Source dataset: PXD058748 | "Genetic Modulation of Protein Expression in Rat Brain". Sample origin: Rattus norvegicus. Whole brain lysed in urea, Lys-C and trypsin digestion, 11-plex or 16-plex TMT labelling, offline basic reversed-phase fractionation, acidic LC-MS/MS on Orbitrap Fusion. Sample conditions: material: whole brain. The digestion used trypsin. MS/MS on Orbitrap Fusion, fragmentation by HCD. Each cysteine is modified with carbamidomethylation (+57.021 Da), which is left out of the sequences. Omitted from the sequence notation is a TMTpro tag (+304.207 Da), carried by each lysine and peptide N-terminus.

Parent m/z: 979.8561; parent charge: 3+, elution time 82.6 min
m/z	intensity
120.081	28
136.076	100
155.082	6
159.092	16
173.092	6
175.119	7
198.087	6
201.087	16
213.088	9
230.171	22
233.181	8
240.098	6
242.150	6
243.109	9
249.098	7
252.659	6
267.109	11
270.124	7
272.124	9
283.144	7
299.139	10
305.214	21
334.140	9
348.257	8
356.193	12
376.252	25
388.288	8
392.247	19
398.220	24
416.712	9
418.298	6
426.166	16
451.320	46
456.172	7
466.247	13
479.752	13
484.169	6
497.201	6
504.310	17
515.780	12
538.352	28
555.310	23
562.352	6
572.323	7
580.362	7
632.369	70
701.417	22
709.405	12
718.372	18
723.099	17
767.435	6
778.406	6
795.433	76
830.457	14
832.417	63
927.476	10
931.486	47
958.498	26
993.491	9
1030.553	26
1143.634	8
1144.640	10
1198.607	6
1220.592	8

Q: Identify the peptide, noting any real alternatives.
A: SYYNVVLQNILETEHEYSK
Conf.: 99%

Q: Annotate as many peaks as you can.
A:
136.076 imm Y
305.214 intact tag
356.193 int LQN
392.247 b1
451.320 y1
497.201 int ETEH
538.352 y2
555.310 b2
701.417 y3
718.372 b3
830.457 y4
832.417 b4
931.486 b5
1030.553 b6
1143.634 b7
1144.640 b7 13C

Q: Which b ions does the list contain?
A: b1, b2, b3, b4, b5, b6 and b7.

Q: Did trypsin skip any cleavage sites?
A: None.